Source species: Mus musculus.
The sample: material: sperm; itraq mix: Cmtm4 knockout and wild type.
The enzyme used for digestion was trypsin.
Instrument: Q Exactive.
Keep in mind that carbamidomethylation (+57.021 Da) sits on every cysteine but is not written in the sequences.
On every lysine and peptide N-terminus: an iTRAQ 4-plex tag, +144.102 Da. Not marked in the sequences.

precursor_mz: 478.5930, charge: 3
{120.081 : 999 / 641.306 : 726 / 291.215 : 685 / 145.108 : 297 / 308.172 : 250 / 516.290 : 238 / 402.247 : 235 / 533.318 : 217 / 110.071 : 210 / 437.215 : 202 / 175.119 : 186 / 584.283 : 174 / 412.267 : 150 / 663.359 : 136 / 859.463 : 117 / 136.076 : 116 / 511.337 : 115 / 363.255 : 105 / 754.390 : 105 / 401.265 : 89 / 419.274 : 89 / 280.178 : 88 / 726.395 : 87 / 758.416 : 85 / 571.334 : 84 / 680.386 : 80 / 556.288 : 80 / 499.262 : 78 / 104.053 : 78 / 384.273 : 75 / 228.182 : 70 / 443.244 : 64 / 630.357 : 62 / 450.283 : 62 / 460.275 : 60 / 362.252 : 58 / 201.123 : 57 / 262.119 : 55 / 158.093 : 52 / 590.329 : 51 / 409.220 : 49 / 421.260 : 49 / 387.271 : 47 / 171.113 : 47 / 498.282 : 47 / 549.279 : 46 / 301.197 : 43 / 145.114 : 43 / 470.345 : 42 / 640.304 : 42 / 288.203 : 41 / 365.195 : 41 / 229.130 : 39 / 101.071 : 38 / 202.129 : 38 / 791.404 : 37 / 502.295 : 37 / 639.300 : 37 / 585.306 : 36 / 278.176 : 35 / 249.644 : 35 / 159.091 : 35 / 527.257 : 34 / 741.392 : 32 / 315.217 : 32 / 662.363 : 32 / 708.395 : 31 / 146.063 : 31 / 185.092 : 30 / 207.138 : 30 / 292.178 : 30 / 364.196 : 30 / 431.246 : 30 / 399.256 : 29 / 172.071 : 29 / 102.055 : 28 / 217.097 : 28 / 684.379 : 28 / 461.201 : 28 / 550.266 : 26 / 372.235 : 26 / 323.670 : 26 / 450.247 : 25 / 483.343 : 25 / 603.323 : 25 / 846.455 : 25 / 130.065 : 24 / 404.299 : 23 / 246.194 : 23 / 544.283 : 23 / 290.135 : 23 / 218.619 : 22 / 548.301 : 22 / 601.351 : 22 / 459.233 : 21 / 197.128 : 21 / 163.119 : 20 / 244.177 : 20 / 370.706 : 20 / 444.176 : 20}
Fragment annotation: 291.22 is y1 +K; 419.27 is y2 +Q; 533.32 is y3 +N; 680.39 is y4 +F; 308.17 is b1 +Y; 437.22 is b2 +E; 584.28 is b3 +F; 641.31 is b4 +G; 754.39 is b5 +I; 401.27 is y2-H2O; 402.25 is y2-NH3; 516.29 is y3-NH3; 663.36 is y4-NH3; 280.18 is a1; 409.22 is a2; 556.29 is a3; 726.40 is a5; 171.11 is internal-GI; 262.12 is internal-FN; 101.07 is imm(Q); 102.06 is imm(E); 120.08 is imm(F); 136.08 is imm(Y); 145.11 is tag ion
Best match: YEFGIFNQK
Confidence: firm
Modified residues: only the fixed ones
Precursor mass error: -1.6 ppm
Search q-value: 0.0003
Stretches of unproven order: none